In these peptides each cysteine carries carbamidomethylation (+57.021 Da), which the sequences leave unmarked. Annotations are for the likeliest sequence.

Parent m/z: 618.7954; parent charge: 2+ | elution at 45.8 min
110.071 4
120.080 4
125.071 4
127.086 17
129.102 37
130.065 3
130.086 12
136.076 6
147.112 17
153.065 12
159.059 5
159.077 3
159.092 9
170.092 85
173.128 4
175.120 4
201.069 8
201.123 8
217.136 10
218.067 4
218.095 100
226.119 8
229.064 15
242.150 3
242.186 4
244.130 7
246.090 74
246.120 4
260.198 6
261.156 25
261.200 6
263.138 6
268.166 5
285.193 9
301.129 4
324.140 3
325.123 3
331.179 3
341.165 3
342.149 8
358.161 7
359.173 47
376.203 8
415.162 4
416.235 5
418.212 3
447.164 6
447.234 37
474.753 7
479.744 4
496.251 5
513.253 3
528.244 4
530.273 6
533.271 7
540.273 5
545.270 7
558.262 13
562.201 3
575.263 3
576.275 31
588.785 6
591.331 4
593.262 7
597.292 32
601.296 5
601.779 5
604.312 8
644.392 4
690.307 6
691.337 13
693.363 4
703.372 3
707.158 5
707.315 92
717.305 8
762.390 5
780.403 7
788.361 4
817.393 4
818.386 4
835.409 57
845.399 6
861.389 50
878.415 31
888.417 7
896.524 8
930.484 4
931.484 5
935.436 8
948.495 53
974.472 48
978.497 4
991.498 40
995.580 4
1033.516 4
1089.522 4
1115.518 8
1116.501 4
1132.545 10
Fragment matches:
- y1 +K, 147.112
- y2 +N, 261.156
- y3 +W, 447.234
- y4 +E, 576.275
- y5 +M, 707.315
- y6 +K[Carbamyl], 878.415
- y7 +L, 991.498
- y7(2+), 496.251
- b2 +NM, 246.090
- b3 +L, 359.173
- b4 +K[Carbamyl], 530.273
- y1-H2O, 129.102
- y1-NH3, 130.086
- y2-NH3, 244.130
- y4-H2O, 558.262
- y6-NH3, 861.389
- y7-NH3, 974.472
- b2-NH3, 229.064
- b3-H2O, 341.165
- b3-NH3, 342.149
- a2, 218.095
- a3, 331.179
- int LK[Carbamyl], 285.193
- int WN, 301.129
- int LK[Carbamyl]ME, 545.270
- imm. W, 159.092
What it could be:
1) NMLK[Carbamyl]MEWNK: good
Mods: carbamylation on K4 | Elemental formula: C53H85N15O15S2 | Calculated monoisotopic mass: 1235.5791 Da | Error: -2.3 ppm | Backbone bonds with an ion: 7 of 8 | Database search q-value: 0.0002 | Source protein: Cysteine-rich secretory protein 3 (CRISP3, P54108) | Residues: 59-67 | Order not fixed by the main ion series: N1-M2

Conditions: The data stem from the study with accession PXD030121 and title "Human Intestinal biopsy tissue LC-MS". Sample source (organism): Homo sapiens. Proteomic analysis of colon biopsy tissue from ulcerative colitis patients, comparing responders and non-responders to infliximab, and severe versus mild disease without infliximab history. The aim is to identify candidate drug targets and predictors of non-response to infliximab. The sample: material: colon biopsy tissue; clinical group: severe ulcerative colitis; treatment: none (no infliximab history). The proteins had been digested by trypsin. MS2 spectra: HCD, acquired on Orbitrap Exploris 480.